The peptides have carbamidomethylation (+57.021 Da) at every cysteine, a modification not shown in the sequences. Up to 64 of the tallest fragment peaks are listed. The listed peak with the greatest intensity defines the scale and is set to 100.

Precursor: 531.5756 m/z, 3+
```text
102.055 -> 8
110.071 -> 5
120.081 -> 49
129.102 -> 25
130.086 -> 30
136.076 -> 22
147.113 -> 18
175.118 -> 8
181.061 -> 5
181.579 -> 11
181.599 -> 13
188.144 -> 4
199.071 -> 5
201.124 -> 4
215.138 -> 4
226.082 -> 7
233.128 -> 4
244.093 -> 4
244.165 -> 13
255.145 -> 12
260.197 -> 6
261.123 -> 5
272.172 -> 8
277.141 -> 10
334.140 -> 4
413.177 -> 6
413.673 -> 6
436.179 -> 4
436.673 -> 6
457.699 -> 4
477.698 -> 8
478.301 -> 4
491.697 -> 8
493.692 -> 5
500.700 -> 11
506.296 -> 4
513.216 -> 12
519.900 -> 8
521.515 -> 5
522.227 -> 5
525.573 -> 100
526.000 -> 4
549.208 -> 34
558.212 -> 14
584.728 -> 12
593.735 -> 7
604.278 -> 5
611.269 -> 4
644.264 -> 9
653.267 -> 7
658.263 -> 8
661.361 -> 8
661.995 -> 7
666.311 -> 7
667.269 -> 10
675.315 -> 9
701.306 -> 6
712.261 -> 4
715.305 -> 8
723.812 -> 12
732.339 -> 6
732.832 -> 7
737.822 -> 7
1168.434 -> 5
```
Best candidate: ENYAELLEDAFLK + a calcium ion in place of two protons (+37.947 Da) (site open)
Assignment confidence: toss-up, 40%
Annotation:
- 102.055: a1
- 120.081: Imm-F
- 129.102: y1-H2O
- 130.086: y1-NH3
- 136.076: Imm-Y
- 147.113: y1
- 226.082: b2-H2O
- 244.093: b2
- 260.197: y2
- 334.140: DAF internal
- 478.301: y4
- 525.573: p-H2O+++
- 666.311: y11-H2O++
- 675.315: y11++
- 732.339: y12++
- 1168.434: b10-H2O

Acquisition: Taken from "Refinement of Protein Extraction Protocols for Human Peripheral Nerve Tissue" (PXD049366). The sample was taken from Homo sapiens. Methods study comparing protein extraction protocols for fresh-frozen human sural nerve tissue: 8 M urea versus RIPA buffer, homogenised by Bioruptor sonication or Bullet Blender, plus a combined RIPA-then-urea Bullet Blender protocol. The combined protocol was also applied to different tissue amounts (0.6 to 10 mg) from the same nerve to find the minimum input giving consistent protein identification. Sample conditions: material: sural nerve tissue, fresh frozen; extract: RIPA buffer then 8 M urea, Bullet Blender; dose: 4700 µg tissue. Protease: trypsin. The mass spectrometer used was Orbitrap Eclipse, with HCD as the fragmentation method.